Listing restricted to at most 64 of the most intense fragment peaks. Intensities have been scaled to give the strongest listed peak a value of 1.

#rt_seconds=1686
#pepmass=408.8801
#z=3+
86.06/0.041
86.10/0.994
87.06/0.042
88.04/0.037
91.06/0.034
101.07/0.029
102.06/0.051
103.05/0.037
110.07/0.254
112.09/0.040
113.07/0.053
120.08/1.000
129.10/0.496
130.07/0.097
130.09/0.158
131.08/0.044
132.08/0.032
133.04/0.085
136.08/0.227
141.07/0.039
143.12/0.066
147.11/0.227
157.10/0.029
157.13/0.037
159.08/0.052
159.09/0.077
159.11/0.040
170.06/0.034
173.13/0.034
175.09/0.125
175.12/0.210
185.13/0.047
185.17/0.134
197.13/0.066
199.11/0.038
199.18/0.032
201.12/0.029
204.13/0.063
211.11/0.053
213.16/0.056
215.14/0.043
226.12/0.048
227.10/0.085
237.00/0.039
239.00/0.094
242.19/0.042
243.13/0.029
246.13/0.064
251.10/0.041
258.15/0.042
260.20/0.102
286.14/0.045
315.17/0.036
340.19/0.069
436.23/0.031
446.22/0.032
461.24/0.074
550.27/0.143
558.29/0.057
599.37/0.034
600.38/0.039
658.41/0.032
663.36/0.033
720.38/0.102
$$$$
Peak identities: {"147.11": "y1", "204.13": "y2", "461.24": "y5", "558.29": "y6", "242.19": "b2", "129.10": "y1-H2O", "130.09": "y1-NH3", "315.17": "y3-H2O", "340.19": "b3-NH3", "226.12": "int PGA", "86.10": "imm. L/I", "88.04": "imm. D", "102.06": "imm. E", "120.08": "imm. F", "136.08": "imm. Y"}
Assignment: KLDYFPGAEGK
Estimated confidence: high
Mods: none | Formula: C57H85N13O17 | Calculated monoisotopic mass: 1223.6186 Da | Precursor error: -0.1 ppm | Share of listed intensity explained: 54% | Backbone bonds with an ion: 5 of 10 | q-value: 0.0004 | Species: Elysia crispata

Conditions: Sample species: Elysia crispata. Conditions of this sample: material: mucus; time: adult. The enzyme used for digestion was trypsin. Fragmentation: HCD; instrument: Q Exactive.